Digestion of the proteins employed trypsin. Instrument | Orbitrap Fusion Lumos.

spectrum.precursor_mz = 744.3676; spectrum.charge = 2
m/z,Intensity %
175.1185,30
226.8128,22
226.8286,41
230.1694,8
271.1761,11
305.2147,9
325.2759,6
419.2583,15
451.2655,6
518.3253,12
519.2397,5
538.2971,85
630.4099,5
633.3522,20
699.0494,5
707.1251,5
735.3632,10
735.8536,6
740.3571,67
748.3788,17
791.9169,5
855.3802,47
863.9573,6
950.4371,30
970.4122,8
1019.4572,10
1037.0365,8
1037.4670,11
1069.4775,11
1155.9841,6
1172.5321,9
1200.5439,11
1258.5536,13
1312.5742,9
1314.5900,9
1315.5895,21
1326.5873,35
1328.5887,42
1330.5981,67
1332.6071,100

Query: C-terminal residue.
It is arginine (R).

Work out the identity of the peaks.
175.1185: y1, 451.2655: y3, 538.2971: y4, 740.3571: y6, 855.3802: y7, 970.4122: y8, 1069.4775: y9, 419.2583: b1, 518.3253: b2, 633.3522: b3, 748.3788: b4, 950.4371: b6, 1037.4670: b7, 271.1761: y2-NH3, 1019.4572: b7-H2O, 735.3632: p-H2O²⁺, 735.8536: p-NH3²⁺, 305.2147: tag ion

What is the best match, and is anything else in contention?
[TMTpro]-NVDN[Deamidated]SDSYLR 99%

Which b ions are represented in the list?
b1, b2, b3, b4, b6 and b7.

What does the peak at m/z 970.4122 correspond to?
Ion: y8. m/z: 970.4122. Corresponds to the last 8 residues (DNSDSYLR), charge 1+.